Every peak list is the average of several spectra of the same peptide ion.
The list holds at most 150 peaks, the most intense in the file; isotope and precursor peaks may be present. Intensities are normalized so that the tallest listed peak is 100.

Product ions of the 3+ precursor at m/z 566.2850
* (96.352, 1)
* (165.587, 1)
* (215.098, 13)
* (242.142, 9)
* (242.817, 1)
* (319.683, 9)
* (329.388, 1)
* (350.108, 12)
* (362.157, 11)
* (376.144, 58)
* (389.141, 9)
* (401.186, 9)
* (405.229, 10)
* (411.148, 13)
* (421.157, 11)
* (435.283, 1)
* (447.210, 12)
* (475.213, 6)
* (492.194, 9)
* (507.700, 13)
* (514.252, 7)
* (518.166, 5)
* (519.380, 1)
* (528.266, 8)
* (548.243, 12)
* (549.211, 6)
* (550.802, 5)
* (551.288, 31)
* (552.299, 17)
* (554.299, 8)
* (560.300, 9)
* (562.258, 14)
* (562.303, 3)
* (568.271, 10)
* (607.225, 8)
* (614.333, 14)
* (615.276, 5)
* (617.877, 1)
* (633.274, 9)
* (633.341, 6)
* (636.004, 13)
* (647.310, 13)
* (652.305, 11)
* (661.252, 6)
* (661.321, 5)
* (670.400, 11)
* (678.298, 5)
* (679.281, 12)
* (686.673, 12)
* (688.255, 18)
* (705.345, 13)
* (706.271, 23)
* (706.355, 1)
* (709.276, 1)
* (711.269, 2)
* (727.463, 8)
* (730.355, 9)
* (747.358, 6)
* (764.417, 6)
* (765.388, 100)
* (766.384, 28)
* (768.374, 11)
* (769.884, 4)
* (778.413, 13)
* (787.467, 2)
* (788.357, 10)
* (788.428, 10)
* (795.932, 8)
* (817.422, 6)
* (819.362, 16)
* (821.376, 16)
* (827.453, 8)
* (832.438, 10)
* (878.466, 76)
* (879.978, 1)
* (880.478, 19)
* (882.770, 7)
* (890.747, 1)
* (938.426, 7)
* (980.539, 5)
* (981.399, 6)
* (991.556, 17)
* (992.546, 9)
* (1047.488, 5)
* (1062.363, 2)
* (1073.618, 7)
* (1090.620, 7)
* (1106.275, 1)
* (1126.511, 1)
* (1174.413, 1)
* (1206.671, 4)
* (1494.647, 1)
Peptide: AC(cam)PYDVLLDVFWAK
Confidence: secure, 99%
Monoisotopic mass: 1695.8331 Da
Bond coverage: 7 of 13
Order taken from the database: A1-Y4, F11-K14
Ions assigned: [(376.14, "internal PYD"), (421.16, "internal C(cam)PY"), (475.21, "internal PYDV"), (492.19, "b4"), (548.24, "internal DVFW"), (551.29, "y4"), (552.30, "y4 isotope"), (560.30, "precursor-H2O 3+"), (607.23, "b5"), (633.34, "y5-NH3"), (688.26, "b6-H2O"), (706.27, "b6"), (747.36, "y6-H2O"), (765.39, "y6"), (766.38, "y6 isotope"), (819.36, "b7"), (878.47, "y7"), (991.56, "y8"), (992.55, "y8 isotope"), (1047.49, "b9"), (1073.62, "y9-NH3"), (1090.62, "y9")]

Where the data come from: Derived from Zea mays. Tandem mass spectra were obtained by CID.